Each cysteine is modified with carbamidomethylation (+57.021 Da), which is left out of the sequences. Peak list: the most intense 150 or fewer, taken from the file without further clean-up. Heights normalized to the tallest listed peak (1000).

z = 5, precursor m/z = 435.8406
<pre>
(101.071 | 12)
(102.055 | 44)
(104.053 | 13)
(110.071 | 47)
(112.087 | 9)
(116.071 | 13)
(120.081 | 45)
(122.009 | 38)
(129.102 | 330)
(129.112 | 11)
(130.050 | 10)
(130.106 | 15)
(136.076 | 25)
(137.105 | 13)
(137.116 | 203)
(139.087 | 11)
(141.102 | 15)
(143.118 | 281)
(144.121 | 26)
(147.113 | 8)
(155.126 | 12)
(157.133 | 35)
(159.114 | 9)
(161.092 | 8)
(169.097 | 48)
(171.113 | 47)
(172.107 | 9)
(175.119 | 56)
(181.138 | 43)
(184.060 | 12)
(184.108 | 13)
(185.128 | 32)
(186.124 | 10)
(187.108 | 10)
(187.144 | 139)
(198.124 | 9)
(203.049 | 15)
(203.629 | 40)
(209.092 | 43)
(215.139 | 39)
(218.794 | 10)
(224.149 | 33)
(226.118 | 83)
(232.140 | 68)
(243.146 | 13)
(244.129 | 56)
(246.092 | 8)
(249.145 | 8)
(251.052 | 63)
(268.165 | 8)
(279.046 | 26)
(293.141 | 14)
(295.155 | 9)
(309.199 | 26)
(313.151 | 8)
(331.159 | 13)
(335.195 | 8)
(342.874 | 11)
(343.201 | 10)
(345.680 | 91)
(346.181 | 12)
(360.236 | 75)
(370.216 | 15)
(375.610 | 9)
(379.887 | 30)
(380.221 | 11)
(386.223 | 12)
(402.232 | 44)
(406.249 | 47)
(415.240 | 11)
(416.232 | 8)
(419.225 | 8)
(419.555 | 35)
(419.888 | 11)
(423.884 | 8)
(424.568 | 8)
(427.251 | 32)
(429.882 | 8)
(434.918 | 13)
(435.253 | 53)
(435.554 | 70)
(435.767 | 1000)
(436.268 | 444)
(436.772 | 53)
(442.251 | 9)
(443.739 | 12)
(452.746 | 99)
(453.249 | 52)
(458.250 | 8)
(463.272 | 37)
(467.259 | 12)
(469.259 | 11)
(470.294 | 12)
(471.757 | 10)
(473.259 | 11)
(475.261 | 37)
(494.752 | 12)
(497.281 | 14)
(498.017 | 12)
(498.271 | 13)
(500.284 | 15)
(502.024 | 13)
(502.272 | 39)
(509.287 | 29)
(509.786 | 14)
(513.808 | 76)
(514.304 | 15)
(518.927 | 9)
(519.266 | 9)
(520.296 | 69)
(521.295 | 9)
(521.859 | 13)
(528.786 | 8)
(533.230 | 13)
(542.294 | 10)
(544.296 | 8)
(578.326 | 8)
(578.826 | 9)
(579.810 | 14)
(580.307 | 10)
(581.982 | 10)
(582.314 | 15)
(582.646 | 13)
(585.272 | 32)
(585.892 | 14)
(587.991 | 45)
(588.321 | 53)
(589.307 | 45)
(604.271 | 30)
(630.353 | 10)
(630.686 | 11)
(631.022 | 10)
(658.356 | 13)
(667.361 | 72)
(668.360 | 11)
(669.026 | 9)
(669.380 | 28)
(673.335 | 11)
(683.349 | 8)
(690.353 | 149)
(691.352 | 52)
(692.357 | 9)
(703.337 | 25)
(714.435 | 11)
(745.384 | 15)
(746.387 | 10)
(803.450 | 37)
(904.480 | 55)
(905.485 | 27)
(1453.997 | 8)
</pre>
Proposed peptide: AVDKSTGKENKITITNDKGR
How sure: 99%
Mods: none
Precursor error: +0.5 ppm
Cleavages seen: 12 of 19
Protein match: Heat shock cognate 71 kDa protein (HSPA8, P11142)
Location: 490-509
Protein's organism: Homo sapiens
Precursor neutral mass: 2174.167 Da
Order not shown by the fragments: A1-V2, D3-K4, S5-E9, N10-K11
Peak identities:
ion	m/z
immonium E	102.055
immonium R-NH3	112.087
immonium R	129.112
a2	143.118
a2 13C	144.121
b2	171.113
y3-NH3^2	172.107
y1	175.119
y2	232.140
y5^2	295.155
internal-DKS-H2O	313.151
internal-DKS	331.159
y6^2	345.680
y6^2 13C	346.181
y3	360.236
b12^3	424.568
y8-H2O^2	443.739
y8^2	452.746
y8^2 13C	453.249
b13^3	458.250
y4	475.261
y9-H2O^2	500.284
y9^2	509.287
y9^2 13C	509.786
b11^2	579.810
b11^2 13C	580.307
y16^3	587.991
y16^3 13C	588.321
y5	589.307
y11^2	630.353
y18^3	669.026
y6-NH3	673.335
y6	690.353
y6 13C	691.352
y6 13C2	692.357
y8	904.480
y8 13C	905.485

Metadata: The biological source of the sample is Homo sapiens. Experimental condition: strain: MCF-7; material: cell lysate; method: SILAC, Q Exactive; silac pair: MCF-7 vs MCF-7 control. Ion dissociation was performed by HCD.